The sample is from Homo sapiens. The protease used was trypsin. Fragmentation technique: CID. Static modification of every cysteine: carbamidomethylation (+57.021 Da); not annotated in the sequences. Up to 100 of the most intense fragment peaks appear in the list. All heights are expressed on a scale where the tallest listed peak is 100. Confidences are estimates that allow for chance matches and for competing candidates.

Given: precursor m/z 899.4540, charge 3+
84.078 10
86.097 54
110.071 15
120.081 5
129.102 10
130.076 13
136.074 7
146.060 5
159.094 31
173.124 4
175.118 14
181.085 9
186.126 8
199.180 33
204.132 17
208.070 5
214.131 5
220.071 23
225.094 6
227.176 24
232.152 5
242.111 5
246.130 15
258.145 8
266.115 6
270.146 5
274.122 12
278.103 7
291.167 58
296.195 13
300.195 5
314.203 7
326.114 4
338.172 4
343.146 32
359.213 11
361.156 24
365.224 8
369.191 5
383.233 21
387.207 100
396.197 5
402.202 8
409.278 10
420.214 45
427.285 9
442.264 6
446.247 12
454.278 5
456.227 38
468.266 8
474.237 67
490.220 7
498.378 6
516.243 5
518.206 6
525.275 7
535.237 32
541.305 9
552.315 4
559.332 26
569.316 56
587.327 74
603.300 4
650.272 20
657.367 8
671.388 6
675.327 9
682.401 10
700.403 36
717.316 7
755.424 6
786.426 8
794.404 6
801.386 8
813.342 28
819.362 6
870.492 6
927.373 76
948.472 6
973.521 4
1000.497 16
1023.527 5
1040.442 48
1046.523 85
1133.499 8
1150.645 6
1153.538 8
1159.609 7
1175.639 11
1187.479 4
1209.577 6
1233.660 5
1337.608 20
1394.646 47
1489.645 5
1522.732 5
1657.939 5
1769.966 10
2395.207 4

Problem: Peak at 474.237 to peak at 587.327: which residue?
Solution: The interval measures 113.090 and matches leucine or isoleucine (L/I), residue mass 113.084.

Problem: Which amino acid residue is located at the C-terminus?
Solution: K = lysine.

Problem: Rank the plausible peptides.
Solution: ILCSIILSHHQGPSIINYDDESGK
Posterior probability: 0.99

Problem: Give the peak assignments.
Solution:
b3	387.207
y19-H2O++	1046.523
y8	927.373
b5	587.327
b4	474.237
y3	291.167
b5-H2O	569.316
Imm-L/I	86.097
y9	1040.442
y13	1394.646
y4	420.214
b4-H2O	456.227
b6	700.403
a2	199.180
y5	535.237
int. LCS-H2O	343.146
y7	813.342
a5	559.332
int. LCS	361.156
b2	227.176
y12	1337.608
y6	650.272
y2	204.132
Imm-H	110.071
a4	446.247
int. LC	274.122
a3	359.213
b16	1769.966
b6-H2O	682.401
y1-H2O	129.102
y4-H2O	402.202
y10	1153.538
int. SHHQ	490.220
Imm-Y	136.074
y5-NH3	518.206
b3-H2O	369.191
y14	1522.732

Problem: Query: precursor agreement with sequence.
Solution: +4.7 ppm, based on a calculated m/z of 899.4498.

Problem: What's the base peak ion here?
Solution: mz=387.207; ion=b3; description=the first 3 residues (ILC), charge 1+